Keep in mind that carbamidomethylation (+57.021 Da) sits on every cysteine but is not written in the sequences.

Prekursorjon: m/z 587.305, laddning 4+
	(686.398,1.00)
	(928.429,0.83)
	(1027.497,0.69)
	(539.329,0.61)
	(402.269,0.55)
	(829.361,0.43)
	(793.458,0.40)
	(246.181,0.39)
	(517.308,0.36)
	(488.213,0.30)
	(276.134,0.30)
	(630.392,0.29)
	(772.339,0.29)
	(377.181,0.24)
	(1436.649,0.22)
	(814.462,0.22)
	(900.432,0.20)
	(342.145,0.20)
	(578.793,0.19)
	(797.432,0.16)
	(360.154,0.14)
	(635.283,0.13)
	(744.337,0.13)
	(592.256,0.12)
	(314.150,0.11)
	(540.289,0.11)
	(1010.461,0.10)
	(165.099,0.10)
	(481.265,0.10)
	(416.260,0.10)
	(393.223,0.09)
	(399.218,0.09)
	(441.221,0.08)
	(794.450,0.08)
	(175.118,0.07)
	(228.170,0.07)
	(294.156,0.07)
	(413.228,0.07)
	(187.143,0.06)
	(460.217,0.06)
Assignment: TGPHPHTGEGPDLGTVYLTIQR
Assignment confidence: good
Modifications: none; Molecular formula: C103H160N30O33; Calculated mass: 2345.1764 Da; Matched intensity: 17%; Backbone bonds with an ion: 7 of 21; Protein: Heterokaryon incompatibility domain-containing protein (SMACR_09320, A0A8S8ZLB9); Residues: 326-347; Precursor neutral mass: 2345.191 Da; Residues the ladder does not order: T1-H6, T7-D12, L13-V16, I20-Q21
Ions assigned:
m/z 793.458: y(6)
m/z 517.308: y(4)
m/z 630.392: y(5)
m/z 1436.649: b(15)-18
m/z 592.256: b(12)^2+
m/z 314.150: b(6)^2+
m/z 416.260: y(3)
m/z 175.118: y(1)

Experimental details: Sampled organism(s): Sordaria macrospora. The digestion used trypsin.